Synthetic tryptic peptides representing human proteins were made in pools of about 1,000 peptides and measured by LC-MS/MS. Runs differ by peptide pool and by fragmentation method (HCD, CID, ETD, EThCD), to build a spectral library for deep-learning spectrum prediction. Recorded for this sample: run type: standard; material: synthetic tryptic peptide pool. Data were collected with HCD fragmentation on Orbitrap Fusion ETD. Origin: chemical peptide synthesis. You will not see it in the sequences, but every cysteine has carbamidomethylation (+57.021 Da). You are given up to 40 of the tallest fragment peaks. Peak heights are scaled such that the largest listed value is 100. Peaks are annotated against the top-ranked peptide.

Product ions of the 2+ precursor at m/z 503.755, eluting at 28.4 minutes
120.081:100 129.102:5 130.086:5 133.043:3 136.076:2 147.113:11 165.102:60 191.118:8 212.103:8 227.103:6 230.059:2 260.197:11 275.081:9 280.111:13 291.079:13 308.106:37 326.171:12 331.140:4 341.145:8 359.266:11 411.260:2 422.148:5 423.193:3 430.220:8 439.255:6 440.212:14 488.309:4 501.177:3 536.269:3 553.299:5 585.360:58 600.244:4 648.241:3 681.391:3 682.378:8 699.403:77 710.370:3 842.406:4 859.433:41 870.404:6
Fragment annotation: 147.113 is y1 +K; 260.197 is y2 +L; 359.266 is y3 +V; 488.309 is y4 +E; 585.360 is y5 +P; 699.403 is y6 +N; 859.433 is y7 +C; 430.220 is y7++; 308.106 is b2 +FC; 422.148 is b3 +N; 648.241 is b5 +PE; 129.102 is y1-H2O; 130.086 is y1-NH3; 681.391 is y6-H2O; 682.378 is y6-NH3; 842.406 is y7-NH3; 280.111 is a2; 212.103 is internal NP; 227.103 is internal PE; 275.081 is internal CN; 326.171 is internal PEV; 341.145 is internal NPE; 439.255 is internal PEVL; 440.212 is internal NPEV; 501.177 is internal CNPE; 120.081 is imm(F); 133.043 is imm(C(cam))
Best hit: FCNPEVLK
Match confidence: 0.99
Competing matches: nothing close
Modifications: only the fixed ones; Elemental formula: C45H71N11O13S; Calculated monoisotopic mass: 1005.4954 Da; Matched intensity: 80%; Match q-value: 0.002